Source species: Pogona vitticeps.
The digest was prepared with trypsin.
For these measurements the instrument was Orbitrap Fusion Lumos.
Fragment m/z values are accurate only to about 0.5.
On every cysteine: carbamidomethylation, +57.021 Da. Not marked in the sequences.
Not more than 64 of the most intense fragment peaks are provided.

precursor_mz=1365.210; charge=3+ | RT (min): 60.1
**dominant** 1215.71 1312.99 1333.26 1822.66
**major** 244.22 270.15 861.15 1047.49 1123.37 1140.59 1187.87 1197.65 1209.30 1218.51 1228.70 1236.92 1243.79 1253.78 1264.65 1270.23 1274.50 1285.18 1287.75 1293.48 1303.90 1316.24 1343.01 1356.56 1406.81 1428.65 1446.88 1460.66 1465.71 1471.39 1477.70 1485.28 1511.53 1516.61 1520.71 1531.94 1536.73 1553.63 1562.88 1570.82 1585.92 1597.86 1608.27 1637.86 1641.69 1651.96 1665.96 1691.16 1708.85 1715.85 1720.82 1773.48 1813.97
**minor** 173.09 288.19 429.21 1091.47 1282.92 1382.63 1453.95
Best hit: SLSYPDTDCNEFCMEGCFCPSGLYRDEQGDCVPK (prob. 90%)
Intensity explained: 34% | Backbone bonds with an ion: 11 of 33 | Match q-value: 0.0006 | From protein: von Willebrand factor (VWF, A0A6J0T5S2) | Position in protein: 665-698
Assigned peaks: y30²⁺ (1822.66), y22²⁺ (1333.26), y23²⁺ (1406.81), y19²⁺ (1123.37), y26²⁺ (1608.27), y15²⁺ or b14²⁺ (861.15), y15 or b14 (1720.82), b3-H2O (270.15), y2 (244.22), y20²⁺ or b19²⁺ (1187.87), y24²⁺ (1471.39), y27²⁺ (1665.96), y13 (1536.73), y9 (1047.49), b11-H2O (1264.65), b3 (288.19), a2 (173.09)